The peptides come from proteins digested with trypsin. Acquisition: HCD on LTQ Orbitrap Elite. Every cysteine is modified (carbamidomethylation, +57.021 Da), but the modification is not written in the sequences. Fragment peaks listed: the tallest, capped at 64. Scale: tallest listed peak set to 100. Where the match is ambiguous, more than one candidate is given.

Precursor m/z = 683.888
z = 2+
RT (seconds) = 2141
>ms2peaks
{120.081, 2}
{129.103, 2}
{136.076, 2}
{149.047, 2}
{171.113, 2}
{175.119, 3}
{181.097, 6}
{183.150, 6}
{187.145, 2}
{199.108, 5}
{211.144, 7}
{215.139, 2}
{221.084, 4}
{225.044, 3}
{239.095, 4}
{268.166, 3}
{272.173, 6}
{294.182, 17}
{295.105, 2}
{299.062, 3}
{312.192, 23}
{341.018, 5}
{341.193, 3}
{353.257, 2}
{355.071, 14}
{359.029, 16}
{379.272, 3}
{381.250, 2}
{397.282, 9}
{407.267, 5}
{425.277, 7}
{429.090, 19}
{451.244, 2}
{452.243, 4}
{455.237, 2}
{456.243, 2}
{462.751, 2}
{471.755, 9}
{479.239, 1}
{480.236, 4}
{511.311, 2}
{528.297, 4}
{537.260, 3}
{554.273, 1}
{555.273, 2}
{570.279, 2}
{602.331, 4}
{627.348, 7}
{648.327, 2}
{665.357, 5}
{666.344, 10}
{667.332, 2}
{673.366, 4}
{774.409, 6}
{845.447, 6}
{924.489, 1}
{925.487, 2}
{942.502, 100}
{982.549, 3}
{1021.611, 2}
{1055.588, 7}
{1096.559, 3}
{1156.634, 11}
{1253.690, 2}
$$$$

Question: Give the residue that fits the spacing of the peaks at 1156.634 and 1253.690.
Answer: Observed 97.056, residue mass 97.053, matched to proline (P).

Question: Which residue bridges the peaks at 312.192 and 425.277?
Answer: Gap 113.085: leucine or isoleucine (L/I), residue mass 113.084.

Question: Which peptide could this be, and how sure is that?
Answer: LPTLPATAGIQER
ID confidence: 99%

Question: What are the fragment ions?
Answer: y1 at 175.119; y5 at 602.331; y6 at 673.366; y7 at 774.409; y8 at 845.447; y9 at 942.502; y9++ at 471.755; y10 at 1055.588; y10++ at 528.297; y11 at 1156.634; y12 at 1253.690; y12++ at 627.348; b2 at 211.144; b3 at 312.192; b4 at 425.277; y9-H2O at 924.489; y9-H2O++ at 462.751; b3-H2O at 294.182; b4-H2O at 407.267; a2 at 183.150; a4 at 397.282; internal GI at 171.113; internal PT-H2O at 181.097; internal TL-CO at 187.145; internal PT at 199.108; internal TL at 215.139

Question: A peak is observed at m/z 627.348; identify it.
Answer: The peak at m/z 627.348 is y12++: the last 12 residues (PTLPATAGIQER), charge 2+.

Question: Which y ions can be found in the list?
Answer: y1, y5, y6, y7, y8, y9, y10, y11 and y12.